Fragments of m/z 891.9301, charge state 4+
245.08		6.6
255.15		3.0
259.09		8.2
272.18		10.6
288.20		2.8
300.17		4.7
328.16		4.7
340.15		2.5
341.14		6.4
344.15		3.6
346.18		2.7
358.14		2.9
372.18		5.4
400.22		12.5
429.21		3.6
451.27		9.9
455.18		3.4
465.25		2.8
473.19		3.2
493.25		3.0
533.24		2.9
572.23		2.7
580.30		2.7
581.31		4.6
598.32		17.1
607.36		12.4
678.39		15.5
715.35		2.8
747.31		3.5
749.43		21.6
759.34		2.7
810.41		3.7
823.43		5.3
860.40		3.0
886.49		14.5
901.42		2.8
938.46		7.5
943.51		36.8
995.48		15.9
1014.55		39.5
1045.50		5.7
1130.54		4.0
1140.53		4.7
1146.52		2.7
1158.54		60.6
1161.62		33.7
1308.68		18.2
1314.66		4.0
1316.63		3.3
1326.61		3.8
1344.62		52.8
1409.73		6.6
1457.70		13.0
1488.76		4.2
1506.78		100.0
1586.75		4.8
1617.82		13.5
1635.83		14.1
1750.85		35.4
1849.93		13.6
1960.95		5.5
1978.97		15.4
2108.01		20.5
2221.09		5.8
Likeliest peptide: KGVDPTPQDGYWIEEVDEPTFFAGHAAGVYLR
Probability: 99%
PTMs: none
Formula: C164H234N40O50
Precursor error: -2.4 ppm
Share of listed intensity explained: 94%
Bond coverage: 24 of 31
Protein match: Phenylalanine--tRNA ligase beta subunit (BJF96_g4545, A0A2J8E414)
Neutral mass: 3563.691 Da
Marked peaks:
internal DE	245.08
internal EE	259.09
internal WI-CO	272.18
y2	288.20
internal WI	300.17
internal PTF-H2O	328.16
internal PQD	341.14
internal EVD	344.15
internal PTF	346.18
internal IEE	372.18
b4	400.22
internal WIE	429.21
y3	451.27
internal EEVD	473.19
internal PTFF	493.25
y11^2	581.31
b6	598.32
y5	607.36
y6	678.39
internal PQDGYW	747.31
y7	749.43
b8	823.43
y8	886.49
b9	938.46
y9	943.51
b10	995.48
y10	1014.55
y19-H2O^2	1045.50
b11-H2O	1140.53
b11	1158.54
y11	1161.62
y12	1308.68
a12	1316.63
b12-H2O	1326.61
b12	1344.62
y13	1409.73
b13	1457.70
y14-H2O	1488.76
y14	1506.78
b14	1586.75
y15-H2O	1617.82
y15	1635.83
y16	1750.85
y17	1849.93
y18-H2O	1960.95
y18	1978.97
y19	2108.01
y20	2221.09

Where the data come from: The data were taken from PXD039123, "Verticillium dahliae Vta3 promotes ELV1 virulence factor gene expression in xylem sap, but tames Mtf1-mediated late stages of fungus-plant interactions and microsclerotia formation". Species: Verticillium dahliae JR2. Sample conditions: strain: JR2; material: mycelium; medium: potato dextrose medium; time: 5 days growth; extract: GFP-Trap pull-down eluate. The proteins had been digested by trypsin. The experiment used Q Exactive HF as its mass spectrometer. Fragment m/z values are singly charged equivalents where a charge could be assigned, and as recorded otherwise.